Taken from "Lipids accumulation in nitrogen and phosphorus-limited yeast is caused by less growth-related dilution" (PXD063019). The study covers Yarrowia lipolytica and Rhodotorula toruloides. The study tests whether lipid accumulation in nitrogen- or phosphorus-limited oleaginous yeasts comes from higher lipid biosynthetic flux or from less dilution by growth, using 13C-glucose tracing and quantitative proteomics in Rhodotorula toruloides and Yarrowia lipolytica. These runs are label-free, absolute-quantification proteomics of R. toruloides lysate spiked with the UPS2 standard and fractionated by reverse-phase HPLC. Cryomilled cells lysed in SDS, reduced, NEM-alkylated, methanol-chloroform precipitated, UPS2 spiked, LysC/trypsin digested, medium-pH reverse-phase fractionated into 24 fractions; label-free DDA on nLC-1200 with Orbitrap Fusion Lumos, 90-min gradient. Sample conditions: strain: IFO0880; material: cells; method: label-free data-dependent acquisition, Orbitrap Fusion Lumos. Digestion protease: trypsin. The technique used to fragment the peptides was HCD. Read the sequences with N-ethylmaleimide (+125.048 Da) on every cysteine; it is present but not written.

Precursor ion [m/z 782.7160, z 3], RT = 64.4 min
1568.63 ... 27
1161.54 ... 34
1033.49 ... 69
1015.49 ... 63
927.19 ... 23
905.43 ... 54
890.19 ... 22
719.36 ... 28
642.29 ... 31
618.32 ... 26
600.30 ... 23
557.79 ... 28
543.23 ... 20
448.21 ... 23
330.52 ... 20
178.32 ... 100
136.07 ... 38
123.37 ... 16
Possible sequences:
  EEHFVPLYVAQGAGETGISEGR - 90%
Modifications: none; Molecular formula: C103H156N28O35; Monoisotopic mass: 2345.1288 Da; Cleavages seen: 9 of 21; From protein: BY PROTMAP: gi|647399878|emb|CDR44859.1| RHTO0S10e01948g1_1 [Rhodosporidium toruloides] (FGENESH: predicted gene_6.319, A0A0K3CJZ8); Precursor neutral mass: 2345.126 Da
Peak labels: 136.07 -> imm Y | 448.21 -> y4 | 557.79 -> b9²⁺ | 600.30 -> y6-H2O | 618.32 -> y6 | 642.29 -> b5 | 719.36 -> y7 | 905.43 -> y9 | 1015.49 -> b8 | 1033.49 -> y11 | 1161.54 -> y12